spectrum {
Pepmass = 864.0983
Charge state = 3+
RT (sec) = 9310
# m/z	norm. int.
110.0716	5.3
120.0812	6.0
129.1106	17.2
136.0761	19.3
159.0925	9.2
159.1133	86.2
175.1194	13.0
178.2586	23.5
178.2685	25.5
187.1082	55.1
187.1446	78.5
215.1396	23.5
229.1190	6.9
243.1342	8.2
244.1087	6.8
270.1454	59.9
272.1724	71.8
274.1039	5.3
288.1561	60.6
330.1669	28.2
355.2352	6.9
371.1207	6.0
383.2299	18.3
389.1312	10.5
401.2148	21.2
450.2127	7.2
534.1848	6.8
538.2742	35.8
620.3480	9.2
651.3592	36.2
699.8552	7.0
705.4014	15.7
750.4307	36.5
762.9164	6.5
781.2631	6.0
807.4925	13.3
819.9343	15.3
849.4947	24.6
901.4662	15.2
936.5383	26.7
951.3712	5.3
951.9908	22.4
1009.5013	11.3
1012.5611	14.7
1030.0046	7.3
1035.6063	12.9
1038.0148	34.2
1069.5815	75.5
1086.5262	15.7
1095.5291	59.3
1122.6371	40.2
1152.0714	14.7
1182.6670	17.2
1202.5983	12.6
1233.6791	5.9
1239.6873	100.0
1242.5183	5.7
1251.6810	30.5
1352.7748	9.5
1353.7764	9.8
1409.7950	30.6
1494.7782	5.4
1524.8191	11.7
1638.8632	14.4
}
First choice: SVTIDGDTYNDGIGLGYVVLHEPR
Confidence: 99%
Modified residues: none
Monoisotopic mass: 2589.2711 Da
Mass error: +0.8 ppm
Share of listed intensity explained: 76%
From protein: phosphoenolpyruvate--protein phosphotransferase (ptsP, Q2K3T0)
Species: Rhizobium etli
Neutral mass: 2589.273 Da
Order not shown by the fragments: S1-V2, I4-D5
Labelled peaks: 1239.6873 [y11], 159.1133 [a2], 187.1446 [internal TI-28], 1069.5815 [y9], 272.1724 [y2], 288.1561 [b3], 270.1454 [b3-18], 187.1082 [b2], 750.4307 [y6], 651.3592 [y5], 538.2742 [y4], 1038.0148 [y19(2+)], 1409.7950 [y13], 330.1669 [internal TID], 849.4947 [y7], 215.1396 [internal TI], 951.9908 [y17(2+)], 401.2148 [y3], 136.0761 [immonium Y], 383.2299 [b4-18], 1182.6670 [y10], 705.4014 [y13(2+)], 819.9343 [y15(2+)], 901.4662 [y16(2+)], 1012.5611 [y8], 1152.0714 [y21(2+)], 1638.8632 [y15], 175.1194 [y1], 1202.5983 [y22(2+)], 1524.8191 [y14], 1009.5013 [y18(2+)], 389.1312 [internal DGDT], 1353.7764 [y12 13C], 1352.7748 [y12], 620.3480 [y11(2+)], 229.1190 [internal ID], 762.9164 [y14(2+)], 110.0716 [immonium H], 274.1039 [internal GDT]

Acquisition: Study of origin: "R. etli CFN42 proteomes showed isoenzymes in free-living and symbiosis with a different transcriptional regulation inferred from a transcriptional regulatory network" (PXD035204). Source species: Rhizobium etli CFN 42. Recorded for this sample: strain: CFN42; material: free-living cells; setting: free-living culture; time: 6 h growth; medium: minimal medium with ammonium chloride and succinate. The proteins were cleaved with trypsin. Recorded with HCD fragmentation (instrument: LTQ).